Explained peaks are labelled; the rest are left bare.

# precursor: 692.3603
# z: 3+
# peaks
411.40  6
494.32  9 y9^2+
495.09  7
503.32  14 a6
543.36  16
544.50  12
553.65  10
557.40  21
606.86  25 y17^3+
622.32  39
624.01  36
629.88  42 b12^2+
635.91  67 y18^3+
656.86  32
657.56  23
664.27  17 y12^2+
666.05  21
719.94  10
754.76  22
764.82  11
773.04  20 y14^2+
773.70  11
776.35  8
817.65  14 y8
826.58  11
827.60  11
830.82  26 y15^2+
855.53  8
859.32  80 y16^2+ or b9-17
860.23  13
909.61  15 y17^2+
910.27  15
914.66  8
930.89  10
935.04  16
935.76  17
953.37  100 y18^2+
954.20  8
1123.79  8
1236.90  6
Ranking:
1. AVSTGDC(cam)GQVLR(me)GGVIQSTR (confidence 0.35)
Neutral mass: 2074.059 Da

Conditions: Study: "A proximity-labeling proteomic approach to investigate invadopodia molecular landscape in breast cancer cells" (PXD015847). Sample: Homo sapiens. BioID proximity biotinylation was used to map the in-cell neighbours of the invadopodia protein Tks5 in MDA-MB-231 breast cancer cells seeded on gelatin. Biotinylated proteins captured from cells expressing full-length Tks5-BirA*, PX-domain-deleted Tks5-BirA* (short form, not localized to invadopodia) or BirA* alone were compared by label-free quantification, with biological duplicates each injected three times. Conditions of this sample: strain: MDA-MB-231; material: cells; extract: avidin pulldown of biotinylated proteins. Proteins were subjected to digestion with trypsin. Mass spectrometer used: LTQ Orbitrap Velos. Fragment m/z values are accurate only to about 0.5.